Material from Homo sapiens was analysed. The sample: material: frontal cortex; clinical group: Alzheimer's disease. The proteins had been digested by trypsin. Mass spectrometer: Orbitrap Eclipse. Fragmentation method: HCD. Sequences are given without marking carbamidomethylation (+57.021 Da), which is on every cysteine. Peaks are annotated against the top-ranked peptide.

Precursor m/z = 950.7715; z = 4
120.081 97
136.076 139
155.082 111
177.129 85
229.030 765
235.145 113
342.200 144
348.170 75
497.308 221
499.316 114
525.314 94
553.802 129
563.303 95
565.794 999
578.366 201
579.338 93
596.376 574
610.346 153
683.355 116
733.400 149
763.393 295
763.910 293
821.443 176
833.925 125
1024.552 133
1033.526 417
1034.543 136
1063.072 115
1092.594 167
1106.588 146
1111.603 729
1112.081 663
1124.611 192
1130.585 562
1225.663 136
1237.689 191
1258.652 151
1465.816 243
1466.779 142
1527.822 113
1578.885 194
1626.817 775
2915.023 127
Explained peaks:
m/z 821.443: y6+
m/z 1033.526: y8+
m/z 1130.585: y9+
m/z 565.794: y9++
m/z 1258.652: y10+
m/z 1626.817: y14+
m/z 1034.543: y18++
m/z 1063.072: y19++
m/z 1111.603: y20++
m/z 1225.663: y22++
m/z 683.355: b6+
m/z 1124.611: b10+
m/z 1237.689: b11+
m/z 1465.816: b13+
m/z 733.400: b13++
m/z 1578.885: b14+
m/z 1106.588: b10-H2O+
m/z 553.802: b10-H2O++
m/z 610.346: b11-H2O++
m/z 235.145: a2+
m/z 155.082: internal PG
m/z 342.200: internal LID
m/z 497.308: internal PGITK
m/z 596.376: internal PGITKV
m/z 136.076: immonium Y
Best candidate: VYSPHVLNLTLIDLPGITKVPVGDQPPDIEYQIR - 0.90
Formula: C175H279N43O51
Mass error: +0.2 ppm
Matched intensity: 66%
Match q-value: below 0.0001
Protein match: Dynamin-3 (DNM3, Q9UQ16)
Residues: 124-157
Organism: Homo sapiens
Measured neutral mass: 3799.057 Da